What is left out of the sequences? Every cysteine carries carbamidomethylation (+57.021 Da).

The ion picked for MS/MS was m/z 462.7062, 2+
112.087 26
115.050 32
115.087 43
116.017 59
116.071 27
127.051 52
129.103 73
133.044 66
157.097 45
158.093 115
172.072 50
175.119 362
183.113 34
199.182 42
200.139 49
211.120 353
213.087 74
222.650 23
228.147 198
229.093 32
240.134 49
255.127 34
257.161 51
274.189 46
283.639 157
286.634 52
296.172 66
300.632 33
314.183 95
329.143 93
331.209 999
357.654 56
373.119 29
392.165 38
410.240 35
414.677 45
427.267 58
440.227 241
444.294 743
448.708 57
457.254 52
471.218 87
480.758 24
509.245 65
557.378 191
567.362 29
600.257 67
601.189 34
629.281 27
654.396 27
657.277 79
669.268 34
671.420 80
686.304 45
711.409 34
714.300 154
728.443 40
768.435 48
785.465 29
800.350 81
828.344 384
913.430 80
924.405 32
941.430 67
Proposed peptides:
1) GGPM(+15.99)GRGGYG | 55%
2) GGP(+15.99)MGRGGYG | 15%
The site of the modification is ambiguous.
Annotated peaks, assuming the first: 112.087 (immonium R-NH3), 115.050 (b(2)), 255.127 (y(5)++), 283.639 (y(6)++), 286.634 (b(6)++), 509.245 (y(5)), 629.281 (b(7)), 686.304 (b(8)), 924.405 (parent)

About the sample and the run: The sample was taken from Homo sapiens. Pooled culture medium (50 µL) and cartilage tissue digested with trypsin; nanoLC (EASY-nLC 1000, PepMap C18 25 cm) coupled to Q Exactive HF-X, DDA, label-free top-3 peptide quantification in Proteome Discoverer. Conditions of this sample: material: articular cartilage; clinical group: normal (Collins grade 0-1); treatment: no treatment; time: 21 days culture; medium: low-glucose phenol red-free DMEM. Proteins were subjected to digestion with trypsin. Setup: Q Exactive HF-X, HCD.